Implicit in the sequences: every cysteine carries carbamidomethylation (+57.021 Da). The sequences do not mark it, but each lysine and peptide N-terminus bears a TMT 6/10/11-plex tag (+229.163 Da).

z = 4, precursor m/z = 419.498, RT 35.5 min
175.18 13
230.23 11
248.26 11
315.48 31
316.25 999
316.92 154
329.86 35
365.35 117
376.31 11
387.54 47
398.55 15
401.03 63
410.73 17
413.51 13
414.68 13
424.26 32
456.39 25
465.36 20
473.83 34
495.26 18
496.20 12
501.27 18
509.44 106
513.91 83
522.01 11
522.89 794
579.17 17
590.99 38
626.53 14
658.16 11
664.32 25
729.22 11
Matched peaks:
473.83  y6^2
509.44  y7^2 +A
590.99  y8^2 +Y
329.86  b4^2
365.35  b5^2 +A
522.89  b8^2 +VTD
456.39  b7-18^2
513.91  b8-18^2
316.25  y6^3 or y3^2
Sequences that fit: {"GHAYAVTDVRK": "almost certain, 99%"}
Modifications: only the fixed ones | Chemical formula: C69[13C]8H125N19[15N]2O20 | Calculated mass: 1673.9619 Da | Intensity explained: 79% | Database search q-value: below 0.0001 | From protein: Calpain-5 (Capn5, O08688) | Location: 251-261 | Protein's organism: Mus musculus | Precursor neutral mass: 1673.963 Da | Stretches of unproven order: G1-A3, V6-D8, V9-K11

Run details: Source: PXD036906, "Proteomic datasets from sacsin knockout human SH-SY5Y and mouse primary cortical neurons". The sample is from Mus musculus. Protease used: trypsin. Fragmentation: CID. Fragments were measured at unit resolution, so match them within 0.5 m/z.